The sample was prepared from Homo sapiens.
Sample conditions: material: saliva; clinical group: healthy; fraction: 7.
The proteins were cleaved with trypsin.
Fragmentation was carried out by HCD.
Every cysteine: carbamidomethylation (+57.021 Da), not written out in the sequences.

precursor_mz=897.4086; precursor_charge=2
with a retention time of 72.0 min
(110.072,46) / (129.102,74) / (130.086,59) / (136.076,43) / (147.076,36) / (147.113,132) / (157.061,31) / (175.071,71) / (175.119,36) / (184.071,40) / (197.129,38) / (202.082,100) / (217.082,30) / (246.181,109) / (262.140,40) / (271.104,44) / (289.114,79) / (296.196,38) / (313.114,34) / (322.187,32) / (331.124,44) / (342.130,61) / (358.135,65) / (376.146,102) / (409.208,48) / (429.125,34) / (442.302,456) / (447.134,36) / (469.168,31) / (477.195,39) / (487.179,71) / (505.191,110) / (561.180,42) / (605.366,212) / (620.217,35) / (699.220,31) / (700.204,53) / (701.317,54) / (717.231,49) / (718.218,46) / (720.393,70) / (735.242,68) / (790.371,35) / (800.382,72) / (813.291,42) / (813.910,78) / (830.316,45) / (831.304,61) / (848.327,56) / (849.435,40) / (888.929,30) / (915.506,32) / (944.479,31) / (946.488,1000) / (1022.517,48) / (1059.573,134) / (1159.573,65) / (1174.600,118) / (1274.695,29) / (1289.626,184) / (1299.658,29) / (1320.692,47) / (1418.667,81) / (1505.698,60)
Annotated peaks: 147.113 (y1 +K); 246.181 (y2 +V); 442.302 (y4 +PV); 605.366 (y5 +Y); 720.393 (y6 +D); 849.435 (y7 +E); 946.488 (y8 +P); 1059.573 (y9 +L); 1174.600 (y10 +D); 1289.626 (y11 +D); 1418.667 (y12 +E); 1505.698 (y13 +S); 175.071 (b2 +SS); 289.114 (b3 +N); 376.146 (b4 +S); 505.191 (b5 +E); 620.217 (b6 +D); 735.242 (b7 +D); 848.327 (b8 +L); 129.102 (y1-H2O); 130.086 (y1-NH3); 157.061 (b2-H2O); 271.104 (b3-H2O); 358.135 (b4-H2O); 487.179 (b5-H2O); 717.231 (b7-H2O); 718.218 (b7-NH3); 830.316 (b8-H2O); 831.304 (b8-NH3); 147.076 (a2); 477.195 (a5); 184.071 (internal SN-H2O); 197.129 (internal PV); 202.082 (internal SN); 217.082 (internal SE); 296.196 (internal PVV); 313.114 (internal NSE-H2O); 331.124 (internal NSE); 342.130 (internal PED); 447.134 (internal SEDD); 701.317 (internal PEDYPV); 136.076 (Imm-Y)
Proposed peptide: SSNSEDDLPEDYPVVK
Probability correct: 99%
Modifications: none; Monoisotopic mass: 1792.8003 Da; Precursor error: +1.3 ppm; Protein match: RING finger protein 39 (RNF39, Q9H2S5); Residues: 205-220; Measured neutral mass: 1792.803 Da; Residues whose order the peaks leave open: P13-V14